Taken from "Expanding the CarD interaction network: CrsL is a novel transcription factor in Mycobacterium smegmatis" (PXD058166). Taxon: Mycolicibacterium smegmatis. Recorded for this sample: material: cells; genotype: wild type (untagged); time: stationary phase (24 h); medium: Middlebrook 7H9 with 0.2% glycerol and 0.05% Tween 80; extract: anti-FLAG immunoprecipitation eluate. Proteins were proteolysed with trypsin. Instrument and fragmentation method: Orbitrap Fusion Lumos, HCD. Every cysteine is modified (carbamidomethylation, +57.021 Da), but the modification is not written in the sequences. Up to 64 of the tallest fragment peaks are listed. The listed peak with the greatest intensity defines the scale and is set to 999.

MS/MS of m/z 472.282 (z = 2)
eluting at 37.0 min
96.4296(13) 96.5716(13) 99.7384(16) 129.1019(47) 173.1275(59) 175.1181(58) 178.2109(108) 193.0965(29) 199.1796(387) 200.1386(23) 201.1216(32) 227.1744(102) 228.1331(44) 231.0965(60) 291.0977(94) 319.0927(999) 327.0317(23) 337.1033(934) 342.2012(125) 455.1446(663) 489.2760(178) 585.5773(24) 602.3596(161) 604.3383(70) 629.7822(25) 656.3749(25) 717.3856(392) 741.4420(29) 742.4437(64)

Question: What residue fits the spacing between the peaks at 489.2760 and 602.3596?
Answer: The peaks are 113.0836 apart, matching leucine or isoleucine (L/I) with residue mass 113.0841.

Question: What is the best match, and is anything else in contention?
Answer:
1. LIDLGAVSR [98%]

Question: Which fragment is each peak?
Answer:
175.1181: y1
489.2760: y5
602.3596: y6
717.3856: y7
227.1744: b2
342.2012: b3
199.1796: a2
228.1331: int GAV

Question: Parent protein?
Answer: Serine/threonine-protein kinase PknG (pknG, A0QQK3), residues 301 to 309.

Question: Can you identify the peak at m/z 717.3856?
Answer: At m/z 717.3856: y7, corresponding to the last 7 residues (DLGAVSR), charge 1+.